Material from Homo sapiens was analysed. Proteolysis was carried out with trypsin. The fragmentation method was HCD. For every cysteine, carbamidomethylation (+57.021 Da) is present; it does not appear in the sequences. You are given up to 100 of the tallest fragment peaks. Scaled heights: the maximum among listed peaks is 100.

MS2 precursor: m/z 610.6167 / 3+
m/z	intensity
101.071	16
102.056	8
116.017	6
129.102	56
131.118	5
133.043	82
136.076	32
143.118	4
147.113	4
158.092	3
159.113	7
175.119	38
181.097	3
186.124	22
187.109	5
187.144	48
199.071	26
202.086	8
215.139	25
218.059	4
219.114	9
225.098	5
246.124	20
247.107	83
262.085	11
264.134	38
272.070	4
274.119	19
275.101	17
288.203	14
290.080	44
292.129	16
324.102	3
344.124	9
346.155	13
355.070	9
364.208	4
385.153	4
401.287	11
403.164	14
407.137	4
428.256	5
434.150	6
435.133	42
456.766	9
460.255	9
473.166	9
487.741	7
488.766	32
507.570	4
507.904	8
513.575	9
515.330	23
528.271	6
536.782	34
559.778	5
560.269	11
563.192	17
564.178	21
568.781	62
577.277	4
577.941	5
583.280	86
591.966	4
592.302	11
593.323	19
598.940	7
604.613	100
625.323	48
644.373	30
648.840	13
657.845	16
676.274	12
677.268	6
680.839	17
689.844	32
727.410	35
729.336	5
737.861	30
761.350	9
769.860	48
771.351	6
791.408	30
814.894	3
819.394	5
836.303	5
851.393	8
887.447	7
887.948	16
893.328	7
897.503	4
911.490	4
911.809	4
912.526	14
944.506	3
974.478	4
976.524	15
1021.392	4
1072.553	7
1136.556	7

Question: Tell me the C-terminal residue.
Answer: Arginine (R).

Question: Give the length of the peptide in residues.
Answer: It contains 14 residues.

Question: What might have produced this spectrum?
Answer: QYCELCGKM(ox)ENLLR - 99%

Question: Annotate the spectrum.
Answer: y1+ 175.119; y2+ 288.203; y3+ 401.287; y4+ 515.330; y5+ 644.373; y6+ 791.408; y7++ 460.255; y8+ 976.524; y8++ 488.766; y9+ 1136.556; y9++ 568.781; y10++ 625.323; y11++ 689.844; y12++ 769.860; y12+++ 513.575; y13++ 851.393; b2+ 292.129; y1-NH3+ 158.092; y6-CH4SO+ 727.410; y7-CH4SO++ 428.256; y8-CH4SO+ 912.526; y8-CH4SO++ 456.766; y9-CH4SO+ 1072.553; y9-CH4SO++ 536.782; y9-H2O++ 559.778; y9-NH3++ 560.269; y10-CH4SO++ 593.323; y11-CH4SO++ 657.845; y11-H2O++ 680.839; y12-CH4SO++ 737.861; y12-NH3++ 761.350; y13-CH4SO++ 819.394; b2-H2O+ 274.119; b2-NH3+ 275.101; b3-H2O+ 434.150; b3-NH3+ 435.133; b4-H2O+ 563.192; b4-NH3+ 564.178; b5-H2O+ 676.274; b6-H2O+ 836.303; b7-H2O+ 893.328; a1+ 101.071; a2+ 264.134; p-H2O+++ 604.613; internal-GK 186.124; internal-CG 218.059; internal-CE-CO 262.085; internal-CE-H2O 272.070; internal-CE 290.080; internal-YC 324.102; internal-CGK 346.155; internal-CEL-H2O 385.153; internal-CEL 403.164; imm(E) 102.056; imm(C(cam)) 133.043; imm(Y) 136.076